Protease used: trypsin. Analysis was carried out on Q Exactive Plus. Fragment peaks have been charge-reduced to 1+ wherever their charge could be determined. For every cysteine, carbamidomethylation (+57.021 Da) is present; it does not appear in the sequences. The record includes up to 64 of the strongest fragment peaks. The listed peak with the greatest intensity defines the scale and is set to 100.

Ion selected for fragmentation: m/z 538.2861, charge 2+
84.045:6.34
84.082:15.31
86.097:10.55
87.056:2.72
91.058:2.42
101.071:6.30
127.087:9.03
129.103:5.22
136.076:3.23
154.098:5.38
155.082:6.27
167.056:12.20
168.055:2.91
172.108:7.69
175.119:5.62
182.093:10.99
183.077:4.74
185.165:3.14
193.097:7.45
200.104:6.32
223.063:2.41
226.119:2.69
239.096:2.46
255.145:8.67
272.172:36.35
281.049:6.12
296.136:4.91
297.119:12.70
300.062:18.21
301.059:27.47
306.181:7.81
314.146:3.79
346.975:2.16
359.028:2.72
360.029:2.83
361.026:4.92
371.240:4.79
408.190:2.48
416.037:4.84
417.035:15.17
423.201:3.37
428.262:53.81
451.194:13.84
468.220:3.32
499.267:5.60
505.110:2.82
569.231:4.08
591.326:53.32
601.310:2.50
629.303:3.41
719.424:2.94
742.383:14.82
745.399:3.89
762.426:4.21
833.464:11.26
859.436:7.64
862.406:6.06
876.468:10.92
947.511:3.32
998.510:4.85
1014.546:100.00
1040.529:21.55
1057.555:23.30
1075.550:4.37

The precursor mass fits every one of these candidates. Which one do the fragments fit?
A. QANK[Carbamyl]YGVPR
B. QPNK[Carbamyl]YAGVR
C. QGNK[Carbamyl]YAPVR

QANK[Carbamyl]YGVPR (A). The b and y ion matches total 10 for A, 3 for B and 3 for C.

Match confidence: very likely, 90%
Fragment ions:
84.045: Imm-Q-NH3
87.056: Imm-N
101.071: a1
136.076: Imm-Y
172.108: a2
175.119: y1
182.093: b2-H2O
183.077: b2-NH3
200.104: b2
255.145: y2-NH3
272.172: y2
296.136: b3-H2O
297.119: b3-NH3
314.146: b3
371.240: y3
428.262: y4
468.220: b4-NH3
591.326: y5
745.399: y6-NH3
762.426: y6
859.436: y7-NH3
876.468: y7
947.511: y8